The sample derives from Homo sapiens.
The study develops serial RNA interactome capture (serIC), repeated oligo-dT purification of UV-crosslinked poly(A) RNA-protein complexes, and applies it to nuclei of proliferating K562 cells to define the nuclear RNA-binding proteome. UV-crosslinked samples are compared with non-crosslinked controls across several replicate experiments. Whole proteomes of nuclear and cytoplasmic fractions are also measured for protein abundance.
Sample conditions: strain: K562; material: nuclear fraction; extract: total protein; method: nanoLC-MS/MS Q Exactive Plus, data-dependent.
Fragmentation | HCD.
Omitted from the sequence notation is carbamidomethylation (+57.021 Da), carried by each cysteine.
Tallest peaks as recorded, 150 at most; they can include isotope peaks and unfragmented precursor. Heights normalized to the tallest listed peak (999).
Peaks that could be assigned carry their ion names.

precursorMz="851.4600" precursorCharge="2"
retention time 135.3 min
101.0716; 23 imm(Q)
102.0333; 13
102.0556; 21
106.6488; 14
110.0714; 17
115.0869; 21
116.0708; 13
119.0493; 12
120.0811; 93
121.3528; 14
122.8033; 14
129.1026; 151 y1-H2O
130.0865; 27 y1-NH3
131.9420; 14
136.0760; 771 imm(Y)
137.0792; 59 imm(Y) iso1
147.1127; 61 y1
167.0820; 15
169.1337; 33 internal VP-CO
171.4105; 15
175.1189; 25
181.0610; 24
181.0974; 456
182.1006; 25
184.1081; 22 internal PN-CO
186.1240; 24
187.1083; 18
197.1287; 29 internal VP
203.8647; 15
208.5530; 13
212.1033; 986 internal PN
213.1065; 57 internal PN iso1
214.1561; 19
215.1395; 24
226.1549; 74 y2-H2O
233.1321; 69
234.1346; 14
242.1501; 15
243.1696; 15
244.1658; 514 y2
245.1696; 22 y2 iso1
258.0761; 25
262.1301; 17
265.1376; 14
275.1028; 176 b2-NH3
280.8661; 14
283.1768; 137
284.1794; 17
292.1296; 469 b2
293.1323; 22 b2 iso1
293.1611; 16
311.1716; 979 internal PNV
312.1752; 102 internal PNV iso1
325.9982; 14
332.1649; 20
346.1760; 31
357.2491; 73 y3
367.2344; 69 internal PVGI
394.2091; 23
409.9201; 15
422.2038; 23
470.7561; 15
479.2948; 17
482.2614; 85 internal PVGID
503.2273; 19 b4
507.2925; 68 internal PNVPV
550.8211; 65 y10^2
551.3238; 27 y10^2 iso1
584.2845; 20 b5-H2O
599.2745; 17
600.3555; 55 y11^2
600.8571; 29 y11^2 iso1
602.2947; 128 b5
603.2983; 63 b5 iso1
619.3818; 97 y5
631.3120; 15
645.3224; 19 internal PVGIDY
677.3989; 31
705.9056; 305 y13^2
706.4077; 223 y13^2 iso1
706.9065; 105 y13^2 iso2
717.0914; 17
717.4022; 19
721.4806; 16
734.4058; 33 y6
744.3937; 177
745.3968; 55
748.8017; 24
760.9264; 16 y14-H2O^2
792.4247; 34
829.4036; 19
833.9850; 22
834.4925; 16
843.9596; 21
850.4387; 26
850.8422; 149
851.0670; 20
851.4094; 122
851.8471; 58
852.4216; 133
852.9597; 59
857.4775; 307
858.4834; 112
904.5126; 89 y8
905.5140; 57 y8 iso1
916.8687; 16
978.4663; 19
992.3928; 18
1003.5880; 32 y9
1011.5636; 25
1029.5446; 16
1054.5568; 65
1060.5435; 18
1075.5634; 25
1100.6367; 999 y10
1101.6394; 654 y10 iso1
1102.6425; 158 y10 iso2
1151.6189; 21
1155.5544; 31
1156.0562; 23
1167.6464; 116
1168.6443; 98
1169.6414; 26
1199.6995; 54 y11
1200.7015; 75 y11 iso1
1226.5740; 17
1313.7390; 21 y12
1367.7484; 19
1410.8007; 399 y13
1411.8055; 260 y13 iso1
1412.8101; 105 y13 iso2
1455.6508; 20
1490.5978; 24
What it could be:
1) YQPNVPVGIDYVIPK | probable
Mods: none; Molecular formula: C81H124N18O22; Calculated mass: 1700.9138 Da; Precursor mass error: -4.9 ppm; Bonds covered: 11 of 14; Organism: Homo sapiens; Observed mass: 1700.905 Da